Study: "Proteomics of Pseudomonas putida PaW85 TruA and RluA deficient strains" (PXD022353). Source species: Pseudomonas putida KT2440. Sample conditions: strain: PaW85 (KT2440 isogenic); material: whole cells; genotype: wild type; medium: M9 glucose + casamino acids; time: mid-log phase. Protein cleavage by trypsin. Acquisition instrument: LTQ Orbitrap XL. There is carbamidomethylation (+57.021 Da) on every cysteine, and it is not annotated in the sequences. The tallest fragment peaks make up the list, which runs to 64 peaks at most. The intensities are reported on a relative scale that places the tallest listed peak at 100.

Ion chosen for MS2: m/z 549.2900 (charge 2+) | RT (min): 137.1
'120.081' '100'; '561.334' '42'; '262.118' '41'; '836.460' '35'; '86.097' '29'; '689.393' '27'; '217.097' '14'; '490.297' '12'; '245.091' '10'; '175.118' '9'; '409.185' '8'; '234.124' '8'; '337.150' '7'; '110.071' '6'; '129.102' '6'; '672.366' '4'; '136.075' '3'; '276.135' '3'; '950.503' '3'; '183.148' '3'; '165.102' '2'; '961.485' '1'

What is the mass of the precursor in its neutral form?
That works out to 1096.565 Da: (m/z − 1.00728) × 2.

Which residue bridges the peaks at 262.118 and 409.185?
The gap amounts to 147.067; the matching residue is phenylalanine (F) at residue mass 147.068.

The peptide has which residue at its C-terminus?
R, arginine.

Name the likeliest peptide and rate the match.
{"FNFQATLTR": "confident"}

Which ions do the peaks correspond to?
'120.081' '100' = F immonium; '561.334' '42' = y5; '262.118' '41' = b2; '836.460' '35' = y7; '86.097' '29' = L/I immonium; '689.393' '27' = y6; '217.097' '14' = unassigned; '490.297' '12' = y4; '245.091' '10' = b2-NH3; '175.118' '9' = y1; '409.185' '8' = b3; '234.124' '8' = a2; '337.150' '7' = unassigned; '110.071' '6' = unassigned; '129.102' '6' = unassigned; '672.366' '4' = y6-NH3; '136.075' '3' = unassigned; '276.135' '3' = internal FQ; '950.503' '3' = y8; '183.148' '3' = unassigned; '165.102' '2' = unassigned; '961.485' '1' = unassigned

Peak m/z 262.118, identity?
You are looking at b2 at m/z 262.118, which corresponds to the first 2 residues (FN), charge 1+.

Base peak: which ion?
That's F immonium at m/z 120.081, in other words the immonium ion of phenylalanine.

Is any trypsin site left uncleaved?
Count: 0.